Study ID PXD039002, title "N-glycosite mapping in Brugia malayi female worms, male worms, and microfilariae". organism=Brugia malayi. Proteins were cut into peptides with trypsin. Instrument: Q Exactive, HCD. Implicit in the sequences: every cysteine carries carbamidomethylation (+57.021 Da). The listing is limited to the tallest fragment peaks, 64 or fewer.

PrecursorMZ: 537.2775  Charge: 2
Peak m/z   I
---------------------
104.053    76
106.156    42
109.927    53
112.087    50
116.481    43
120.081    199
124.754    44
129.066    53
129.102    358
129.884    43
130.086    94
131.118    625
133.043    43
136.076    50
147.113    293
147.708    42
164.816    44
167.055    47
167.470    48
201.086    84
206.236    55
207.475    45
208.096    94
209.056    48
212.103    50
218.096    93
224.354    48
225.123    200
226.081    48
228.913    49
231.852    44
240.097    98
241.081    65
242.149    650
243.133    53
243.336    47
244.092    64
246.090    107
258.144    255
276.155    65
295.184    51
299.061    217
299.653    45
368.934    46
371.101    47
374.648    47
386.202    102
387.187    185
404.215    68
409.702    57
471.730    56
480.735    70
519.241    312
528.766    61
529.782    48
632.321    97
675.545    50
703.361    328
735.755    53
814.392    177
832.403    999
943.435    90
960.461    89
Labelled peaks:
- 129.102: y1-H2O
- 130.086: y1-NH3
- 147.113: y1
- 201.086: int(EA)
- 225.123: b2-NH3
- 242.149: b2
- 244.092: int(DQ)
- 258.144: y2-H2O
- 276.155: y2
- 386.202: y3-H2O
- 387.187: y3-NH3
- 404.215: y3
- 471.730: y8-H2O^2+
- 480.735: y8^2+
- 519.241: y4
- 528.766: parent-NH3^2+
- 632.321: y5
- 703.361: y6
- 814.392: y7-H2O
- 832.403: y7
- 943.435: y8-NH3
- 960.461: y8
Best candidate: LQEALDQEK
Reliability: confident
Calculated mass: 1072.5401 Da
Error: +0.4 ppm
Matched intensity: 60%
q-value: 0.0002
Measured neutral mass: 1072.540 Da
Residues the ladder does not order: none